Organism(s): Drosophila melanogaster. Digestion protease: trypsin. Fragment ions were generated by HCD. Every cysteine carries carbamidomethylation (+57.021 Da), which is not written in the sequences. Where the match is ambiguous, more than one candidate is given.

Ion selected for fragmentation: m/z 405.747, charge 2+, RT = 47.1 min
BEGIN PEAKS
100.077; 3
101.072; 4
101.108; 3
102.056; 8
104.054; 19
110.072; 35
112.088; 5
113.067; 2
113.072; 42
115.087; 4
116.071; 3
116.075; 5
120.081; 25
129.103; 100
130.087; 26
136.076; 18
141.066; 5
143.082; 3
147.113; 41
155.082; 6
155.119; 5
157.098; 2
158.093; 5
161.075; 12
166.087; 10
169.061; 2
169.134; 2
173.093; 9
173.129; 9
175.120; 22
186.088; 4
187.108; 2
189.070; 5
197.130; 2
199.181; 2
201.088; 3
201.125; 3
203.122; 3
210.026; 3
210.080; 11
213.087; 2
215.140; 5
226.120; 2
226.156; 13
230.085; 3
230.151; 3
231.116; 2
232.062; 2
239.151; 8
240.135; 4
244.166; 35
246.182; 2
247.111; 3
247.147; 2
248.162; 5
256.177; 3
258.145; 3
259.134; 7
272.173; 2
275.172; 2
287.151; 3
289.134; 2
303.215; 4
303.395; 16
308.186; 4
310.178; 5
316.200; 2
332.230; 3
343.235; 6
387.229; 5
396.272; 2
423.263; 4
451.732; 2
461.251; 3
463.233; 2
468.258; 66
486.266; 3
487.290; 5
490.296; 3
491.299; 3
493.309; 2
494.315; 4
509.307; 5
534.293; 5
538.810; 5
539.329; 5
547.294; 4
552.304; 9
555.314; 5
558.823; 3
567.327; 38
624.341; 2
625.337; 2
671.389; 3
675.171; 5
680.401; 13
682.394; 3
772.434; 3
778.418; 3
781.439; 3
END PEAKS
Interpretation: VRPDVPK (good)
Modified residues: none
Elemental formula: C36H63N11O10
Theoretical neutral mass: 809.4759 Da
Matched intensity: 42%
Cleavages seen: 4 of 6
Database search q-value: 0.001
Precursor neutral mass: 809.479 Da
Stretches of unproven order: V1-R2, P3-D4
Explained peaks: y_1 147.113; y_2 244.166; y_3 343.235; y_5 555.314; b_2 256.177; b_4 468.258; b_5 567.327; y_1-H2O 129.103; y_1-NH3 130.087; y_2-H2O 226.156; b_2-NH3 239.151; b_4-NH3²⁺ 226.120; a_5 539.329; immonium K 101.108; immonium R-NH3 112.088